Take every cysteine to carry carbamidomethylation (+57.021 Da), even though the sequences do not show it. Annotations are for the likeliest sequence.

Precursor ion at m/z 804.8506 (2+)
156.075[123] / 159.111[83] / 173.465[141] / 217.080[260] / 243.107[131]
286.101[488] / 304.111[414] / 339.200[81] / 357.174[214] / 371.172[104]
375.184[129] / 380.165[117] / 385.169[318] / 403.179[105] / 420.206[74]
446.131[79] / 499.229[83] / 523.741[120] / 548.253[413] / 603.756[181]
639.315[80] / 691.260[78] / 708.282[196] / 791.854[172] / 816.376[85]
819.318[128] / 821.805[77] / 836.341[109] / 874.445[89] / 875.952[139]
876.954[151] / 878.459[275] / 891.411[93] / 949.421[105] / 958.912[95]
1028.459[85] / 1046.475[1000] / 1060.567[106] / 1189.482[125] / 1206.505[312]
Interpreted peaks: 156.075 [y1 +H] | 243.107 [y2 +S] | 380.165 [y3 +H] | 548.253 [y5 +PA] | 708.282 [y6 +C] | 836.341 [y7 +Q] | 949.421 [y8 +L] | 1046.475 [y9 +P] | 523.741 [y9^2] | 1206.505 [y10 +C] | 603.756 [y10^2] | 217.080 [b2 +TD] | 304.111 [b3 +S] | 403.179 [b4 +V] | 819.318 [y7-17] | 1028.459 [y9-18] | 1189.482 [y10-17] | 286.101 [b3-18] | 385.169 [b4-18] | 375.184 [a4] | 339.200 [PLQ internal] | 371.172 [CPL internal] | 499.229 [CPLQ internal]
Proposed peptides:
1) TDSVCPLQCPAHSH, high, 99%
Mods: only the fixed ones
Share of listed intensity explained: 72%
Bond coverage: 11 of 13
Measured neutral mass: 1607.687 Da
Cleavage: one end was not made by the enzyme
Residues the ladder does not order: T1-D2, P10-A11

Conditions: Sample details: organism: mouse gut microbiome with Escherichia coli spike-in; material: feces peptides spiked with E. coli peptides; treatment: 13C-labeled E. coli peptide spike-in; dose: 50 atom% 13C. Digest: trypsin. Spectra from Orbitrap Fusion, fragmentation method HCD.